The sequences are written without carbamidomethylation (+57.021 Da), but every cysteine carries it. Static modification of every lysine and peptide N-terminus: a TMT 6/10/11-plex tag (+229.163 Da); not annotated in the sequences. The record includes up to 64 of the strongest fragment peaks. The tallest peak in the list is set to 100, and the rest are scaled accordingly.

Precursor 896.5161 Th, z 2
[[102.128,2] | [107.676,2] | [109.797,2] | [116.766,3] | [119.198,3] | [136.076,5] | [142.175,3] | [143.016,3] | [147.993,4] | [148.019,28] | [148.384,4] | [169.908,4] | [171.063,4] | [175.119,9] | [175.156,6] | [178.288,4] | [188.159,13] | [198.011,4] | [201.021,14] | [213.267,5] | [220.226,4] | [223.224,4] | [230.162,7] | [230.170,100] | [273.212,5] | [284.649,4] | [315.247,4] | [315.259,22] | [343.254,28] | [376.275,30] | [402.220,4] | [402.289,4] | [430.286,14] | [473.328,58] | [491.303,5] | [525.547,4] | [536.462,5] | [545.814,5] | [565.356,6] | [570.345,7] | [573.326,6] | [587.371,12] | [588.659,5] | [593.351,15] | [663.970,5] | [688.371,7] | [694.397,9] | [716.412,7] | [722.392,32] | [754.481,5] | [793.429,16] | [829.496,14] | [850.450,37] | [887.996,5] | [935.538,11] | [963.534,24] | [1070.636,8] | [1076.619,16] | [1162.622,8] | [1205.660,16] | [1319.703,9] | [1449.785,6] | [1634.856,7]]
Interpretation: ISYEAGILENPK
ID confidence: 99%
Could also be: none
Modifications: only the fixed ones; Precursor mass error: -0.4 ppm; Matched intensity: 72%; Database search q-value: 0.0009; Protein match: Argininosuccinate synthase (Ass1, P16460); Position in protein: 188-199; Protein's organism: Mus musculus; Observed mass: 1791.018 Da
Ions assigned: y1 = 376.275 | y2 = 473.328 | y3 = 587.371 | y4 = 716.412 | y5 = 829.496 | y8 = 1070.636 | y11 = 1449.785 | b1 = 343.254 | b2 = 430.286 | b3 = 593.351 | b4 = 722.392 | b5 = 793.429 | b6 = 850.450 | b7 = 963.534 | b8 = 1076.619 | b9 = 1205.660 | b10 = 1319.703 | y3-NH3 = 570.345 | y7-H2O^2+ = 491.303 | a1 = 315.259 | a2 = 402.289 | a3 = 565.356 | a4 = 694.397 | a7 = 935.538 | p-NH3^2+ = 887.996 | imm. Y = 136.076 | cleaved tag = 230.170

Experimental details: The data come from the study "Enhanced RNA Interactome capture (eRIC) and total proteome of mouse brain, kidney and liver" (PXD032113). Source organism: Mus musculus. Organ cryosections UV-crosslinked (254 nm) or not, lysed, poly(A) RNPs captured on LNA2.T beads and RNase-eluted; SP3 digestion, TMT10plex labelling, high-pH fractionation; nano-LC C18 on Orbitrap Fusion Lumos, positive DDA. Proteins were digested with trypsin. Measured on Orbitrap Fusion Lumos.